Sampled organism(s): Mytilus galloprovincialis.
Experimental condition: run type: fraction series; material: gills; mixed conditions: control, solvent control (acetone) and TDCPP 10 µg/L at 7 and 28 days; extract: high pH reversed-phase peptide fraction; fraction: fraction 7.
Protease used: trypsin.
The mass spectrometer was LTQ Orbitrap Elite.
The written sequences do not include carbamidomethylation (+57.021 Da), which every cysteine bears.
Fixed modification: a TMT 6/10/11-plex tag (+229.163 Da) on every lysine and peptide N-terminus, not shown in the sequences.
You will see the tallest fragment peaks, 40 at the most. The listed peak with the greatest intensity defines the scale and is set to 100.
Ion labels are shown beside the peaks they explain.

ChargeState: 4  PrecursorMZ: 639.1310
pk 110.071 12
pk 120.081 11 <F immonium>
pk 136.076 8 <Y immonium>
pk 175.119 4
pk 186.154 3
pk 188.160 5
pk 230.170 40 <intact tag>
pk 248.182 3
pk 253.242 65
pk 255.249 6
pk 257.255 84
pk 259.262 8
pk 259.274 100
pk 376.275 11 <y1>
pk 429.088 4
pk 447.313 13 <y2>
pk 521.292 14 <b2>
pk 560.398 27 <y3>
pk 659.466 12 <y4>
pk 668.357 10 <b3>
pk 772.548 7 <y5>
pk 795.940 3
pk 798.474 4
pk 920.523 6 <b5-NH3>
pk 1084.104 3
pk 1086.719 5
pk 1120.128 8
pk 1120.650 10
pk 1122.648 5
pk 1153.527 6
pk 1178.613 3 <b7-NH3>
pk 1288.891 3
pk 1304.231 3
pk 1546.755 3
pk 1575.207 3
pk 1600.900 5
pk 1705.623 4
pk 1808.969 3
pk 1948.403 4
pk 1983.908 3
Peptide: YQFLREEDNKLVLAK
Match probability: 0.99
Monoisotopic mass: 2552.4935 Da | Precursor mass error: +0.5 ppm | Bonds covered: 7 of 14 | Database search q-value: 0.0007 | Protein: Profilin (MGAL_10B041021, A0A8B6FT25) | Organism: Mytilus galloprovincialis